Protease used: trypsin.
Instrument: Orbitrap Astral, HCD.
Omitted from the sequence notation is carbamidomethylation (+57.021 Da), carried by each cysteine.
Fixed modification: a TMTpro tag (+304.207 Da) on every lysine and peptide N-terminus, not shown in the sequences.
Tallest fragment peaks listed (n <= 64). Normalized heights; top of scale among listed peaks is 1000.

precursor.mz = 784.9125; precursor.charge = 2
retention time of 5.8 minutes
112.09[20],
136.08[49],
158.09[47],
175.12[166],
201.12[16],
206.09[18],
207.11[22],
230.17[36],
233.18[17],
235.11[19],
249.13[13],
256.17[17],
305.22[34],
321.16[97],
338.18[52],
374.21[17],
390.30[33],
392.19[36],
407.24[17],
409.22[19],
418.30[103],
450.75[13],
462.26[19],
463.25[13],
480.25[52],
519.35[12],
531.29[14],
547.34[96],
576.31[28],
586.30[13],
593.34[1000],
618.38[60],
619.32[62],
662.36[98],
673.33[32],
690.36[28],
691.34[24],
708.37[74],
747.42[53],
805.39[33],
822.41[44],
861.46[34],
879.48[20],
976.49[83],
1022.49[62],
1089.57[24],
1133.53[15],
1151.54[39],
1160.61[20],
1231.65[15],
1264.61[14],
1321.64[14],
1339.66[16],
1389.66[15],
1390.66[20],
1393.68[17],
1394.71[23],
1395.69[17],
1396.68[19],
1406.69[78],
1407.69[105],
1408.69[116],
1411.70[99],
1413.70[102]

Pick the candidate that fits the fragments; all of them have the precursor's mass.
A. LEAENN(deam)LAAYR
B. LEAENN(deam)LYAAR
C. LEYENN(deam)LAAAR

A
b and y ions matched to peaks: 19 for A, 15 for B and 6 for C.

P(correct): 99%
Identified fragments:
* 593.34 = y5
* 175.12 = y1
* 418.30 = b1
* 321.16 = y2-NH3
* 547.34 = b2
* 976.49 = b6
* 708.37 = y6
* 1022.49 = y9
* 618.38 = b3
* 747.42 = b4
* 338.18 = y2
* 480.25 = y4
* 136.08 = imm(Y)
* 158.09 = y1-NH3
* 822.41 = y7
* 1151.54 = y10
* 392.19 = y3-NH3
* 861.46 = b5
* 390.30 = a1
* 805.39 = y7-NH3
* 576.31 = y5-NH3
* 691.34 = y6-NH3
* 1089.57 = b7
* 1394.71 = b10
* 207.11 = int AY-CO
* 1160.61 = b8
* 112.09 = imm(R-NH3)
* 409.22 = y3
* 235.11 = int AY
* 256.17 = int LAA
* 1231.65 = b9
* 1133.53 = y10-H2O
* 519.35 = a2